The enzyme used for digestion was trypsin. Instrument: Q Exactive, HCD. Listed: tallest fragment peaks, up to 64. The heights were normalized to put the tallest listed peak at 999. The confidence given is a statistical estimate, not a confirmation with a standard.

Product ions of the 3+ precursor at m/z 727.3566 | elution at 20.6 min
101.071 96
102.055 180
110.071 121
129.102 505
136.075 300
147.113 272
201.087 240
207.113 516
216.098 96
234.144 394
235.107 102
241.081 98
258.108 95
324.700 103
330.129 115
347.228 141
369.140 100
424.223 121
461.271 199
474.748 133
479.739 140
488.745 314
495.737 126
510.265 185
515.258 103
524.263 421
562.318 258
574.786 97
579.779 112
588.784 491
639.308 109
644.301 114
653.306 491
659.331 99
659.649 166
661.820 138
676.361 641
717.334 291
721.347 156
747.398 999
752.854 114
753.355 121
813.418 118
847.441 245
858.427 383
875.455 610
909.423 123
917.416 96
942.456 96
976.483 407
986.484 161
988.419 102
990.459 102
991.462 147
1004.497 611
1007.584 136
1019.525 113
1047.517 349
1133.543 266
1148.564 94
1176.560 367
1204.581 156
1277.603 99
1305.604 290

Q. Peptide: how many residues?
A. Number of residues: 19.

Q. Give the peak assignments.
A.
Q immonium: 101.071
E immonium: 102.055
y1-H2O: 129.102
Y immonium: 136.075
y1: 147.113
int(AE): 201.087
a2: 207.113
int(NT): 216.098
y2: 234.144
b2: 235.107
int(EQ): 258.108
int(AEE): 330.129
y3: 347.228
b7 2+: 424.223
y4: 461.271
b8-H2O 2+: 479.739
b8 2+: 488.745
b9-H2O 2+: 515.258
b9 2+: 524.263
y5: 562.318
b10-H2O 2+: 579.779
b10 2+: 588.784
b11-H2O 2+: 644.301
b11 2+: 653.306
y6-NH3: 659.331
y6: 676.361
b12 2+: 717.334
p-H2O 3+: 721.347
y7: 747.398
b13 2+: 752.854
b13 2+ iso1: 753.355
b7: 847.441
y8-NH3: 858.427
y8: 875.455
b16 2+: 917.416
b8: 976.483
y9-H2O: 986.484
y9: 1004.497
a9: 1019.525
b9: 1047.517
y10: 1133.543
a10: 1148.564
b10: 1176.560
y11: 1204.581
a11: 1277.603
b11: 1305.604

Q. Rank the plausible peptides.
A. AYKRQAEEAEEQANTNLSK
Confidence in the match: very strong

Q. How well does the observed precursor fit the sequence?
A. Calculated m/z 727.3575 implies an error of -1.2 ppm.

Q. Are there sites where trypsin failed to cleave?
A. 2, after K3 and R4.

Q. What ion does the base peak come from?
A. m/z: 747.398 | Ion: y7 | Description: the last 7 residues (ANTNLSK), charge 1+

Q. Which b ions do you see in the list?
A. b2, b7, b8, b9, b10, b11, b12, b13 and b16.